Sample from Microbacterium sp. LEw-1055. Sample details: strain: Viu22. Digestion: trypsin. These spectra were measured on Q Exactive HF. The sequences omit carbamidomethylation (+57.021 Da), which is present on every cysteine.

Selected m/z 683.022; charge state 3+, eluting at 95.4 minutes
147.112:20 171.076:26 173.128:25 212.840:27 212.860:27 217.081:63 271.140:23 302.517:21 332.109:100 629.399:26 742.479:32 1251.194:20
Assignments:
- y1 +K, 147.112
- y6, 629.399
- y7 +L, 742.479
- b2 +TD, 217.081
- b3 +D, 332.109
- int. AQA, 271.140
Candidates:
- TDDVAGDGTTTATVLAQALVK 0.90
Modified residues: none
Monoisotopic mass: 2046.0481 Da
Share of listed intensity explained: 65%
Observed mass: 2046.044 Da